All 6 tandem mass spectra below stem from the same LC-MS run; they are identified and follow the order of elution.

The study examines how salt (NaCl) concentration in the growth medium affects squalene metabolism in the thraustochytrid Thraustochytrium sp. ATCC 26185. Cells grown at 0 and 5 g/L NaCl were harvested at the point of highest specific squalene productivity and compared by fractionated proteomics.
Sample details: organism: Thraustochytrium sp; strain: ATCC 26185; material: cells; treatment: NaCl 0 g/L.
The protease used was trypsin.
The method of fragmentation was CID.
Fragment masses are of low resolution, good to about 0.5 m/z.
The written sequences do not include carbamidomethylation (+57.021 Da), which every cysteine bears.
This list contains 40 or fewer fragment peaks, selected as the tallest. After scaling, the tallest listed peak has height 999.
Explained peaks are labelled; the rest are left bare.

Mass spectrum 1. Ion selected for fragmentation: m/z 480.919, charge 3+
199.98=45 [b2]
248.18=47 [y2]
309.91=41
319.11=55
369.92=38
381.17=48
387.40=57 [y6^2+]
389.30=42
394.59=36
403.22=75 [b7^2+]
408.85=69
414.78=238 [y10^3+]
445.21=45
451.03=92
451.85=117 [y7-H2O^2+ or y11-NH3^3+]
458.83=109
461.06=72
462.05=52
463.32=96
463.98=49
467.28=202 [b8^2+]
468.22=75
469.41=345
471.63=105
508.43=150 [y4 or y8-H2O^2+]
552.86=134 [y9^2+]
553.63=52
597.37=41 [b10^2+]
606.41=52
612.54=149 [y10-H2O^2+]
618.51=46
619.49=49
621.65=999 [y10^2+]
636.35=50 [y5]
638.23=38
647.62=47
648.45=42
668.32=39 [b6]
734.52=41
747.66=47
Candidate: AQHALFHQPYTK (prob. 0.99)
Elemental formula: C67H97N19O17
Precursor neutral mass: 1439.735 Da

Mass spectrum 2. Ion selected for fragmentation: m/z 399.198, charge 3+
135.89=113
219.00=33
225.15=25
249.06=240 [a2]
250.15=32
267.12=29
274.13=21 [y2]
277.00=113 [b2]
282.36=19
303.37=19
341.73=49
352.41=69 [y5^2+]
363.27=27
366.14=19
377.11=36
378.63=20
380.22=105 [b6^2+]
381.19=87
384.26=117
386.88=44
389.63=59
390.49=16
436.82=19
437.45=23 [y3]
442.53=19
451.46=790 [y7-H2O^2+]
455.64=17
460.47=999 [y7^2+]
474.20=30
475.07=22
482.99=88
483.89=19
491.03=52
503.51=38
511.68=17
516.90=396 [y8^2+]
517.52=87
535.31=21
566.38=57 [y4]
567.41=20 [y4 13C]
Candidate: YLESHEYVR (prob. 0.99)
Elemental formula: C54H78N14O17
Precursor neutral mass: 1194.572 Da

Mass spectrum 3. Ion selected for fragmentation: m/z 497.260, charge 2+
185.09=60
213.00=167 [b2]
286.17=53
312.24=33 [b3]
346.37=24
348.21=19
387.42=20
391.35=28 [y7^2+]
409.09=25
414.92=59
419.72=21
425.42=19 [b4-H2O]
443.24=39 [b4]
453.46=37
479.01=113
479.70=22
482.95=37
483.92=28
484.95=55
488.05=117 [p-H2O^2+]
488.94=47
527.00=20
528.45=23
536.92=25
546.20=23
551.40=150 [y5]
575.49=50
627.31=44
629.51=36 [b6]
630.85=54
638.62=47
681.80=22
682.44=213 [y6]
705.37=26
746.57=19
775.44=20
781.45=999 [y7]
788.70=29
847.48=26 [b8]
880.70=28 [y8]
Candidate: IVVMGESMK (prob. 0.99)
Elemental formula: C42H76N10O13S2
Precursor neutral mass: 992.505 Da

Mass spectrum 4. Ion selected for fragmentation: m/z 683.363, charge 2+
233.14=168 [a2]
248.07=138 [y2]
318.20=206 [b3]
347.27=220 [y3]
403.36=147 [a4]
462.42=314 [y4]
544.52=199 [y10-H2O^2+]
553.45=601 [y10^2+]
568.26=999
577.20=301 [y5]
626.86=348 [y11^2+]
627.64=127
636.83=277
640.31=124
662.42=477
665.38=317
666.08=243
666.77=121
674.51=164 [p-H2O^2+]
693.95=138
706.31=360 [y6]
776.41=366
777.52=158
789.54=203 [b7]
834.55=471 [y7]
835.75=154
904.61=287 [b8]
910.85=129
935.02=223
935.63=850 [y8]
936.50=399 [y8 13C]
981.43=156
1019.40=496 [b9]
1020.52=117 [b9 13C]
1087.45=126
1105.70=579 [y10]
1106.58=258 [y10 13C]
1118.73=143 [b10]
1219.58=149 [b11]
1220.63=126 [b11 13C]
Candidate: LFGLTKEDDVTK (prob. 0.90)
Elemental formula: C61H100N14O21
Precursor neutral mass: 1364.711 Da

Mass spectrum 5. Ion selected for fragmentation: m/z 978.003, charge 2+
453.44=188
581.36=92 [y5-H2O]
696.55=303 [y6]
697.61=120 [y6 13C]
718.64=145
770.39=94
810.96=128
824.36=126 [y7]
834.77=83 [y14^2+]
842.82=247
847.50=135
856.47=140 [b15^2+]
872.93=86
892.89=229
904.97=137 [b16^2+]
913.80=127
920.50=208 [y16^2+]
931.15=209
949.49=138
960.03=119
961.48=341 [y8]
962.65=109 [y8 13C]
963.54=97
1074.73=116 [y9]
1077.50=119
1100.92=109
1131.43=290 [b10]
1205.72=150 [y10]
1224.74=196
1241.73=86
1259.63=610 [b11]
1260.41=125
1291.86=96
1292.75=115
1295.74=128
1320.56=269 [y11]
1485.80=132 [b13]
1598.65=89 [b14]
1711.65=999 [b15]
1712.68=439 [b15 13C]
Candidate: DATEAFDMLHKPEIIPK (prob. 0.99)
Elemental formula: C88H139N21O27S
Precursor neutral mass: 1953.991 Da

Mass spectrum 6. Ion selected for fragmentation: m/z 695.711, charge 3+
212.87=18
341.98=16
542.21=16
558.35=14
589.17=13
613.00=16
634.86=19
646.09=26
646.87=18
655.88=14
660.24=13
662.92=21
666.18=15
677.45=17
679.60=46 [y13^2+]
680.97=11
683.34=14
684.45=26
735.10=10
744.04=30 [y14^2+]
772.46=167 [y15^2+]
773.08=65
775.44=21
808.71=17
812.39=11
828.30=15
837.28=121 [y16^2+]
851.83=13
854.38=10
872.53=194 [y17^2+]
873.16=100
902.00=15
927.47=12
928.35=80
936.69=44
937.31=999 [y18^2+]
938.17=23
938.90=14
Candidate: VIEAEGEAQAAELISDALKK (prob. 0.90)
Elemental formula: C90H153N23O33
Precursor neutral mass: 2084.111 Da